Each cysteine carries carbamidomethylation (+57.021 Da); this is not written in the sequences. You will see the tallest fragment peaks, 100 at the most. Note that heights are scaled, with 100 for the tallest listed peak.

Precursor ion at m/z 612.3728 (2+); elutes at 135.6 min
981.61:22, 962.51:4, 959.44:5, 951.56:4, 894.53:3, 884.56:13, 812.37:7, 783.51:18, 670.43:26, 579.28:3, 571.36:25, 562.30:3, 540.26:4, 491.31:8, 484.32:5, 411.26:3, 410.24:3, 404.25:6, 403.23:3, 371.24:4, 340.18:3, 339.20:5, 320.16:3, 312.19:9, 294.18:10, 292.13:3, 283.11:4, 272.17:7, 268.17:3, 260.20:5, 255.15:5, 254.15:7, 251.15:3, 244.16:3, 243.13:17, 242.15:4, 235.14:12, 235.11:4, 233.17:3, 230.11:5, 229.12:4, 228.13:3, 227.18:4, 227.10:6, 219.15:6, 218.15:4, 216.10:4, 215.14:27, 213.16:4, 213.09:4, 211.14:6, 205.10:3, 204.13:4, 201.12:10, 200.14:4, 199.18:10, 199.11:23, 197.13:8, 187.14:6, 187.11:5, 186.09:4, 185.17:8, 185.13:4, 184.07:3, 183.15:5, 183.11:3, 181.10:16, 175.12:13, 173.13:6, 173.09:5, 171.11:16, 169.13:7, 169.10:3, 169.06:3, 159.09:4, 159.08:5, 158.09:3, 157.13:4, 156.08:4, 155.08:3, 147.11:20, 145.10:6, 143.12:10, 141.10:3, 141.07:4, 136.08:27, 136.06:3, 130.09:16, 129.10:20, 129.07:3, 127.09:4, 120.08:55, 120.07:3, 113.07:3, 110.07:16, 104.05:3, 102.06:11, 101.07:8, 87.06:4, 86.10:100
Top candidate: LEPTIVSLVPR
Confidence: 99%
Could also be: none
Theoretical neutral mass: 1222.7285 Da
Precursor error: +2.1 ppm
Backbone bonds with an ion: 9 of 10
Protein: Long-chain-fatty-acid--CoA ligase (acs-3, O44560)
Protein positions: 308-318
Organism: Caenorhabditis elegans
Ion assignments: 86.10: immonium L/I | 102.06: immonium E | 158.09: y1-NH3 | 175.12: y1 | 215.14: a2 | 243.13: b2 | 255.15: y2-NH3 | 272.17: y2 | 312.19: a3 | 340.18: b3 | 371.24: y3 | 411.26: int(PTIV) | 484.32: y4 | 491.31: y9(2+) | 571.36: y5 | 670.43: y6 | 783.51: y7 | 884.56: y8 | 981.61: y9

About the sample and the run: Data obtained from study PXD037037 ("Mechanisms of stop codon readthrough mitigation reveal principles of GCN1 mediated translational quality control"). Species listed for the study: Caenorhabditis elegans and Homo sapiens. Protease for the digest: trypsin. Instrument: Q Exactive HF, HCD.